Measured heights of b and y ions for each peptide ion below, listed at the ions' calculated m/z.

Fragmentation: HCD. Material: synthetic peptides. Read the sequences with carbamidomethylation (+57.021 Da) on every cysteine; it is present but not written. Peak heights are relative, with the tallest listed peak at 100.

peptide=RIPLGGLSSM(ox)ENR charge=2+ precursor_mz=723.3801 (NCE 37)
175.119 55 y(1)+
270.192 42 b(2)+
289.162 100 y(2)+
418.204 8 y(3)+
594.372 10 b(6)+
707.456 10 b(7)+
794.488 16 b(8)+
881.520 8 b(9)+
966.431 9 y(9)+
1176.568 10 y(11)+

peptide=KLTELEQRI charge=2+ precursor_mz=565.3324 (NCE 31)
242.186 9 b(2)+
288.203 2 y(2)+
343.234 3 b(3)+
416.262 12 y(3)+
499.785 6 b(8)++
545.304 11 y(4)+
585.361 1 b(5)+
658.388 17 y(5)+
714.403 2 b(6)+
787.431 18 y(6)+
888.479 100 y(7)+
1001.563 46 y(8)+

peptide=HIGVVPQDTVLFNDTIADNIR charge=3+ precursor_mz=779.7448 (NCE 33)
175.119 17 y(1)+
251.150 13 b(2)+
288.203 5 y(2)+
308.172 3 b(3)+
366.214 4 b(7)++
402.246 28 y(3)+
407.240 19 b(4)+
423.727 5 b(8)++
474.251 19 b(9)++
506.309 100 b(5)+
517.273 20 y(4)+
523.785 4 b(10)++
580.327 5 b(11)++
588.310 46 y(5)+
701.394 28 y(6)+
731.420 10 b(7)+
802.442 25 y(7)+
846.447 12 b(8)+
916.463 7 y(16)++
917.469 26 y(8)+
947.495 20 b(9)+
965.997 10 y(17)++
1031.512 38 y(9)+
1046.563 25 b(10)+
1159.647 16 b(11)+
1178.580 30 y(10)+
1291.664 19 y(11)+